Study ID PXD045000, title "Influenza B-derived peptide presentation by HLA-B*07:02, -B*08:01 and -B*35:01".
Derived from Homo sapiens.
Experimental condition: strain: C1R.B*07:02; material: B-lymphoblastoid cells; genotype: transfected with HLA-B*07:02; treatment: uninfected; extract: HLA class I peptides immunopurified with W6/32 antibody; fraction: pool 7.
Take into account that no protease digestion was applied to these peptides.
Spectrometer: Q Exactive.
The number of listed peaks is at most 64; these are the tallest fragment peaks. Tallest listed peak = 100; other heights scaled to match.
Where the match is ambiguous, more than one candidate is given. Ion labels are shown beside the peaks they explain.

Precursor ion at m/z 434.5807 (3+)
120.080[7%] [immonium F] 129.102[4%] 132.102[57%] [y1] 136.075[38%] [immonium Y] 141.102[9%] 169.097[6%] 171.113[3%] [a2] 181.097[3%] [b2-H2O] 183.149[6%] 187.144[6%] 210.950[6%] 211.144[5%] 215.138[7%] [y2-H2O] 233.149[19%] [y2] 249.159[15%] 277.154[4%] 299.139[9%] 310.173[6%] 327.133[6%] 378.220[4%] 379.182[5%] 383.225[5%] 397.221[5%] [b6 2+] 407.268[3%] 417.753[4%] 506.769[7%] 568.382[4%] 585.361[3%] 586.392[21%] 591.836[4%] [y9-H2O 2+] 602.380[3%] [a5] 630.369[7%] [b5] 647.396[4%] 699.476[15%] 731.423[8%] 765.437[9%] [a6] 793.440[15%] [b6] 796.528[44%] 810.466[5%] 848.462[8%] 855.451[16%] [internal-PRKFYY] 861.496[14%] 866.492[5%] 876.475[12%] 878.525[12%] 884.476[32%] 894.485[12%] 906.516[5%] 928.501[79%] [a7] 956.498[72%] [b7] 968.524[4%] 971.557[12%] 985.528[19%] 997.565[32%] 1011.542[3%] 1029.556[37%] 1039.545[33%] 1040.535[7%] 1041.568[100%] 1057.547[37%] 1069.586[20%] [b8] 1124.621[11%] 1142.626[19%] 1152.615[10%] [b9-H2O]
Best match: TPRKFYYITL
Certainty: 0.99
Not ruled out: none found
Modified residues: none
Elemental formula: C64H96N14O15
Intensity explained: 37%
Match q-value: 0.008
Taxon: Homo sapiens
Stretches of unproven order: T1-F5